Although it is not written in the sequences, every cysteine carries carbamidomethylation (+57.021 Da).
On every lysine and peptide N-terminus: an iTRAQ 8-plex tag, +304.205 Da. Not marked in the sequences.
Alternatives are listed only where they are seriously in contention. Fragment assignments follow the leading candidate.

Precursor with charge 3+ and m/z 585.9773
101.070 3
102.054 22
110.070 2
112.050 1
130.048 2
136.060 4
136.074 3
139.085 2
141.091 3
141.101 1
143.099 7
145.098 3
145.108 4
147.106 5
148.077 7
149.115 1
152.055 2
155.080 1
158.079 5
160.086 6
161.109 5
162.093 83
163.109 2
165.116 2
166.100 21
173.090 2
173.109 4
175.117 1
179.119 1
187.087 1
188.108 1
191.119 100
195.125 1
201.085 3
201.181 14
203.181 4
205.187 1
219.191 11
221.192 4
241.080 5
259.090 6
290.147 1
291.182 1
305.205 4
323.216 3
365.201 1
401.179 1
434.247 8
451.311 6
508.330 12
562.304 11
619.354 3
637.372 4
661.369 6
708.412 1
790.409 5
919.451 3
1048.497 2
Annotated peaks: 101.07 immonium Q; 102.05 immonium E; 434.25 b1; 451.31 y1; 508.33 y2; 562.30 b2; 619.35 y3-H2O; 637.37 y3; 661.37 b3; 708.41 y4; 790.41 b4; 919.45 b5; 1048.50 b6
Peptide: EQVEEEAEGK
Match confidence: 90%
Chemical formula: C60[13C]14H122N18[15N]2O28 | Matched intensity: 20% | Cleavages seen: 9 of 9 | Measured neutral mass: 1754.910 Da | Order taken from the database: none

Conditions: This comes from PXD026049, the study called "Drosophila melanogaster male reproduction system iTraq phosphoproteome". Sampled organism(s): Drosophila melanogaster. Recorded for this sample: material: male reproductive system (testis, accessory gland, ejaculatory duct, ejaculatory bulb); extract: TiO2 phosphopeptide enrichment; mixed conditions: Wolbachia wMel-infected and uninfected males, 3 replicates each. The proteins were cleaved with trypsin. Mass spectrometer Q Exactive HF, fragmentation HCD.